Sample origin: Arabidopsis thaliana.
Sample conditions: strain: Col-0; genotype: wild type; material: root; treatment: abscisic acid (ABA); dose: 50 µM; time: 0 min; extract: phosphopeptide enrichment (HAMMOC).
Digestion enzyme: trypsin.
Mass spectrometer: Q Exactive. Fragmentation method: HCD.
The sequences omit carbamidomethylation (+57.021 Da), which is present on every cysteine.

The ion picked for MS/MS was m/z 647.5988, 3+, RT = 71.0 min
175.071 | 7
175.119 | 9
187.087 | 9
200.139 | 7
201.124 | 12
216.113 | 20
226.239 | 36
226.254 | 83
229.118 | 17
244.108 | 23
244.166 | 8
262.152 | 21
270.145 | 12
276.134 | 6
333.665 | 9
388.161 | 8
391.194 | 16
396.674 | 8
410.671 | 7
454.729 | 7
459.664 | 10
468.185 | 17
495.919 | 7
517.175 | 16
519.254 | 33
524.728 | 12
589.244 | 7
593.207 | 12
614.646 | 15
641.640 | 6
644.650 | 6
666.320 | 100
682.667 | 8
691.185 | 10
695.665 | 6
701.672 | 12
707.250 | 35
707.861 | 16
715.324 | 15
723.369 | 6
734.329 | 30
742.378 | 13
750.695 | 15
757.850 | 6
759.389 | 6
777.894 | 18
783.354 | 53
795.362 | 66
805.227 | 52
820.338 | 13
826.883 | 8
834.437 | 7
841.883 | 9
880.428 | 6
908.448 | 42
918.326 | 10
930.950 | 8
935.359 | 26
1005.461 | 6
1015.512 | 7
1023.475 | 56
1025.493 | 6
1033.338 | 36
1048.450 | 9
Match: S(+79.97)RS(+79.97)AENIDLEFQESR, near certain
Explained intensity: 56% | Cleavages seen: 10 of 14 | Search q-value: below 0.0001 | Residues the ladder does not order: S1-E5
Peak identities: 175.119 y(1) | 201.124 int ID-CO | 229.118 int ID | 262.152 y(2) | 276.134 int FQ | 333.665 y(5)^2+ | 391.194 y(3) | 410.671 b(7)-H3PO4^2+ | 454.729 y(7)^2+ | 459.664 b(7)^2+ | 468.185 b(8)-H3PO4^2+ | 517.175 b(8)^2+ | 519.254 y(4) | 524.728 b(9)-H3PO4^2+ | 589.244 b(10)-H3PO4^2+ | 593.207 b(5)-H3PO4 | 666.320 y(5) | 691.185 b(5) | 707.250 b(6)-H3PO4 | 795.362 y(6) | 805.227 b(6) | 820.338 b(7)-H3PO4 | 908.448 y(7) | 935.359 b(8)-H3PO4 | 1005.461 y(8)-H2O | 1023.475 y(8) | 1033.338 b(8) | 1048.450 b(9)-H3PO4